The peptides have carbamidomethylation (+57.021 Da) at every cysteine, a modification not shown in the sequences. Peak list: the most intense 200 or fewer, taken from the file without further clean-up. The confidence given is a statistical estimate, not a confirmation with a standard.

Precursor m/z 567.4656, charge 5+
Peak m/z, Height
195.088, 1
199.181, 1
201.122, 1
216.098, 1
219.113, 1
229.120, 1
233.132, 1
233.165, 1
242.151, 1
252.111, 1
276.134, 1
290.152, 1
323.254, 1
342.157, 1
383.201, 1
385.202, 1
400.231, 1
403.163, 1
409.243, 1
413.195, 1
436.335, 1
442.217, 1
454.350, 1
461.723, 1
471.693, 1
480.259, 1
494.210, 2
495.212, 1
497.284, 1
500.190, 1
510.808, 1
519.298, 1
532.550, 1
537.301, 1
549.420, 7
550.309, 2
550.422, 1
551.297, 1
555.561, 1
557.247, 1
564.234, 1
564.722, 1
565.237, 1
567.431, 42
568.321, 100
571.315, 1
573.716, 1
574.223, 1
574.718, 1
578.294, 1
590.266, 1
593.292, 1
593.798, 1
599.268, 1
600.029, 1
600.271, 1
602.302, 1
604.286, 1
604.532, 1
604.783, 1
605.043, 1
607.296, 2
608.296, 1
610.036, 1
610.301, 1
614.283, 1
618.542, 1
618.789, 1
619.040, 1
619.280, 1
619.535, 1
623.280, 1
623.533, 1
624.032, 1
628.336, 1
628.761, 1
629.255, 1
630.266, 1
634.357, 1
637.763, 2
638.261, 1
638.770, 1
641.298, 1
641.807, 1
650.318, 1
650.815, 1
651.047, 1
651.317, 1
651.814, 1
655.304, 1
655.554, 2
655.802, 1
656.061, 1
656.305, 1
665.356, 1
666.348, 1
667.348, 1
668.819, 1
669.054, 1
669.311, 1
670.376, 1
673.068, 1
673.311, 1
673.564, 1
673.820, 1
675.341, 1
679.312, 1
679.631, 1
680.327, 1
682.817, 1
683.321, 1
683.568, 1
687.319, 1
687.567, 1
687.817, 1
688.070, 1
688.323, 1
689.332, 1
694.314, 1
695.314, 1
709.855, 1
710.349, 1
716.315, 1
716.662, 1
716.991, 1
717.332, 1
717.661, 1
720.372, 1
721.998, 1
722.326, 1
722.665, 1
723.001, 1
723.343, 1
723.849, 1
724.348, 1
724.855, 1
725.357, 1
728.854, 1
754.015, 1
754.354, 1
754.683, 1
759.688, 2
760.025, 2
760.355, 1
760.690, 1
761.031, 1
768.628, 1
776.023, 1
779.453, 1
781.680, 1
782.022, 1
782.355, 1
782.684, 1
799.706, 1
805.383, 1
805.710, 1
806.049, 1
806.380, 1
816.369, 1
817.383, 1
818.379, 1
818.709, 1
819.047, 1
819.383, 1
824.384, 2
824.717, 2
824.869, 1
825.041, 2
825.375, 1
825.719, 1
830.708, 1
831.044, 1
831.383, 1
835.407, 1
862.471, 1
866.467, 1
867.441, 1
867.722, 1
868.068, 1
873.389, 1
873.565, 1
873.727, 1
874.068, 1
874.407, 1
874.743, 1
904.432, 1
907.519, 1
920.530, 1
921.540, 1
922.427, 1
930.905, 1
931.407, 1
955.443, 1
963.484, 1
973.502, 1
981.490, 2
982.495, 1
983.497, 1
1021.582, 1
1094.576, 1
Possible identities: no confident match
Measured neutral mass: 2832.292 Da

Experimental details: Species sampled: Homo sapiens. Cleaved with trypsin. The spectra come from Q Exactive HF, and fragmentation was by HCD.